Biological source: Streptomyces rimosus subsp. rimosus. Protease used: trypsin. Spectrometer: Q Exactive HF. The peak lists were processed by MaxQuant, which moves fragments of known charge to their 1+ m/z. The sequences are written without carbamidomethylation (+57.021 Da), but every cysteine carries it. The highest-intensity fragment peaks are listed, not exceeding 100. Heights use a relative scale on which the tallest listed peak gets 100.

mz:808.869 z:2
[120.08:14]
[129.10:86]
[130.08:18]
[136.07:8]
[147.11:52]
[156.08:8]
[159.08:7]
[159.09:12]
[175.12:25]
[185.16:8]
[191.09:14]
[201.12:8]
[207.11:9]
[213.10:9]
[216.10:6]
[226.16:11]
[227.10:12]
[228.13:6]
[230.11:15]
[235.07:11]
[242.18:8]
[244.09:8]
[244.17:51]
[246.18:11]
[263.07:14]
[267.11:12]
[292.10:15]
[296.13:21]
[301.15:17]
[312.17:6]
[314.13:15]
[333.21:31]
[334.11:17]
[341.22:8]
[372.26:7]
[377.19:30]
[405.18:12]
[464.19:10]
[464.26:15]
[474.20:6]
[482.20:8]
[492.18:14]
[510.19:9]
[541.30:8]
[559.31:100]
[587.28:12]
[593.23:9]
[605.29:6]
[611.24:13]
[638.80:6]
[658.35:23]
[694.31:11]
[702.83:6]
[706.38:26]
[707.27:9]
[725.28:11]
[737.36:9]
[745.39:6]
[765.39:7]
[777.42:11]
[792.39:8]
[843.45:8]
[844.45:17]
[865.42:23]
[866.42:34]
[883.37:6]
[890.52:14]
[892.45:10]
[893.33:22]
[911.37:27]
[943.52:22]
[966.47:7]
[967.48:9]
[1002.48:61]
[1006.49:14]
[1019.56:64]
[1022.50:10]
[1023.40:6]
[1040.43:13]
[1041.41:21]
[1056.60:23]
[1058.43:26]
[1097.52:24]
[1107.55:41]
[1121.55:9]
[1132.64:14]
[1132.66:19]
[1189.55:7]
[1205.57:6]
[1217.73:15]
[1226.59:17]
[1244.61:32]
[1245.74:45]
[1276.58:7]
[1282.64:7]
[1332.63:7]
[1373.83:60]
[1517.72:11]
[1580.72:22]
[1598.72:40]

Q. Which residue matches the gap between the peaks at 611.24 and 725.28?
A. That is a gap of 114.04, so it matches asparagine (N) (residue mass 114.04).

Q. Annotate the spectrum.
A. 147.11 -> y1 +K; 246.18 -> y2 +V; 333.21 -> y3 +S; 559.31 -> y5 +PE; 706.38 -> y6 +F; 1006.49 -> y8 +NW; 1107.55 -> y9 +T; 1244.61 -> y10 +H; 244.09 -> b2 +EN; 510.19 -> b4 +EH; 611.24 -> b5 +T; 725.28 -> b6 +N; 911.37 -> b7 +W; 1058.43 -> b8 +F; 129.10 -> y1-H2O; 130.08 -> y1-NH3; 541.30 -> y5-H2O; 1226.59 -> y10-H2O; 492.18 -> b4-H2O; 593.23 -> b5-H2O; 707.27 -> b6-H2O; 1040.43 -> b8-H2O; 1041.41 -> b8-NH3; 216.10 -> a2; 482.20 -> a4; 883.37 -> a7; 296.13 -> internal PES-H2O; 314.13 -> internal PES; 120.08 -> imm(F); 159.09 -> imm(W)

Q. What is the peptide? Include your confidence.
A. ENEHTNWFPESVK
Probability: 0.99

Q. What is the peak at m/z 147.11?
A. The peak at m/z 147.11 comes from y1, that is, the last residue (K), charge 1+.